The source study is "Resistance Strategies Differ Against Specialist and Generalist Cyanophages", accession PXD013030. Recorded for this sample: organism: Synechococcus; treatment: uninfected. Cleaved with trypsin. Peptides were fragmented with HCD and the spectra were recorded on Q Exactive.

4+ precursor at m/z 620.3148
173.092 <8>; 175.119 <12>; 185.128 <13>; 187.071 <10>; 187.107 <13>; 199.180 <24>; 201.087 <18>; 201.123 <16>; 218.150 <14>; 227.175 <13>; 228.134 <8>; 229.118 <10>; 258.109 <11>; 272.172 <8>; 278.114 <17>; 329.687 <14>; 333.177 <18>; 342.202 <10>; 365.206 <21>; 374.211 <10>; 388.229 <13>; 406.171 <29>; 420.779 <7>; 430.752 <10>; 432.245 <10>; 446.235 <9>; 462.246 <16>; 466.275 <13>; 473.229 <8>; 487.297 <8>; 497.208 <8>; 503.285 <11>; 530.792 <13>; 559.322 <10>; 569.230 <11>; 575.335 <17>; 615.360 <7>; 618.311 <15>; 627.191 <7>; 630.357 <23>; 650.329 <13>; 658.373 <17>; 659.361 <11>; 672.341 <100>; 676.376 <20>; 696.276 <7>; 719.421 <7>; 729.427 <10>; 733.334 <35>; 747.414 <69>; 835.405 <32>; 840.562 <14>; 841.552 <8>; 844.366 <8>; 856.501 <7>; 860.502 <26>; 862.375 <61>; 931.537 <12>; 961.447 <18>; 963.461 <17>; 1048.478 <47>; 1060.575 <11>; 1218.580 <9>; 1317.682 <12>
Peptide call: RSFALTALAEAEGISVEDDAVDAK (0.99)
Molecular formula: C106H172N28O40
Share of listed intensity explained: 59%
Bond coverage: 18 of 23
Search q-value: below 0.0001
Measured neutral mass: 2477.230 Da
Order not fixed by the main ion series: R1-A4, A11-E12, A23-K24
Marked peaks: {"b7": 747.414, "y8": 862.375, "y10": 1048.478, "y7": 733.334, "b8": 860.502, "b7-H2O++": 365.206, "b6": 676.376, "internal AE": 201.087, "y9": 961.447, "y3": 333.177, "b6-H2O": 658.373, "b5": 575.335, "b4": 462.246, "y2-NH3": 201.123, "y6": 618.311, "b6-H2O++": 329.687, "y2": 218.150, "internal AL": 185.128, "b10++": 530.792, "internal SV": 187.107, "b9++": 466.275, "b9": 931.537, "b13": 1317.682, "y5": 503.285, "internal AEG": 258.109, "b10": 1060.575, "internal VE": 229.118, "b7++": 374.211, "internal EG": 187.071, "b8++": 430.752, "y4": 432.245, "y12": 1218.580, "internal TA": 173.092, "y8-H2O": 844.366, "a7": 719.421}